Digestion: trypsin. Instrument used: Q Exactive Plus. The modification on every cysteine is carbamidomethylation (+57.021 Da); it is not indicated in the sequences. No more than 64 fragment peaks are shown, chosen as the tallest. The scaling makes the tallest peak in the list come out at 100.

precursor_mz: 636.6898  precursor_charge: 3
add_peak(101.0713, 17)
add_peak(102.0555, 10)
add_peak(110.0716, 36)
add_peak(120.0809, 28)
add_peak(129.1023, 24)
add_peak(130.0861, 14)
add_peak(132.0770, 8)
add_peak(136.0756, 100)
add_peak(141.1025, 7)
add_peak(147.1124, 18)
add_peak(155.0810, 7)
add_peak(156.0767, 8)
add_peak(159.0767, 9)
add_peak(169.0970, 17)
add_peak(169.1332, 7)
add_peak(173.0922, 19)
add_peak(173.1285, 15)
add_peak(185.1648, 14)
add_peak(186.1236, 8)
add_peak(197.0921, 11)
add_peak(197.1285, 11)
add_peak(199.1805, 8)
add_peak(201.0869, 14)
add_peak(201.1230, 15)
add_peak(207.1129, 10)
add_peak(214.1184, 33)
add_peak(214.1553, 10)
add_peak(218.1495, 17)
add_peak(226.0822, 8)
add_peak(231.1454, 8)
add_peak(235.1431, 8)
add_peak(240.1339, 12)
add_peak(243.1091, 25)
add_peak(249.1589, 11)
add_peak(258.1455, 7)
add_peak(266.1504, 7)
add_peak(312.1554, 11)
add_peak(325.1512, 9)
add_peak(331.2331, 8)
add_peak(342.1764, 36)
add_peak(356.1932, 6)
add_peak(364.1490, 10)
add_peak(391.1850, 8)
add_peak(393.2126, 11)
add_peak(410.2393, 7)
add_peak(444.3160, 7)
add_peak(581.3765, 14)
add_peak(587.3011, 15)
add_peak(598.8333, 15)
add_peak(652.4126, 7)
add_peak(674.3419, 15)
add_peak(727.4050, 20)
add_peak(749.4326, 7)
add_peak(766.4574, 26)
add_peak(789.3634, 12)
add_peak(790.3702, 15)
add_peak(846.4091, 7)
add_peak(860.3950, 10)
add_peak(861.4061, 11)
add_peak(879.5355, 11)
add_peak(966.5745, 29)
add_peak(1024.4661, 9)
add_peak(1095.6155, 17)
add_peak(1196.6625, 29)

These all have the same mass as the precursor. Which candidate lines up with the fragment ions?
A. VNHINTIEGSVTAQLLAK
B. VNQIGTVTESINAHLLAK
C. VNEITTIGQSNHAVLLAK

Answer: B

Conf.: very strong, 99%
Fragment annotation:
- y1 +K, 147.1124
- y2 +A, 218.1495
- y3 +L, 331.2331
- y4 +L, 444.3160
- y5 +H, 581.3765
- y6 +A, 652.4126
- y7 +N, 766.4574
- y8 +I, 879.5355
- y9 +S, 966.5745
- y10 +E, 1095.6155
- y11 +T, 1196.6625
- y11++, 598.8333
- y14++ +GTV, 727.4050
- b2 +VN, 214.1184
- b3 +Q, 342.1764
- y1-H2O, 129.1023
- y1-NH3, 130.0861
- y2-NH3, 201.1230
- y7-NH3, 749.4326
- b2-NH3, 197.0921
- b3-NH3, 325.1512
- a2, 186.1236
- int. GT, 159.0767
- int. GTV-H2O, 240.1339
- int. NQ, 243.1091
- int. GTV, 258.1455
- int. NQI, 356.1932
- immonium Q, 101.0713
- immonium E, 102.0555
- immonium H, 110.0716
Looks chimeric with: AEYVFTTAYADSPVDEK [z=3] - b2 201.0869, b3 364.1490, y5 587.3011, y7 789.3634, y8 860.3950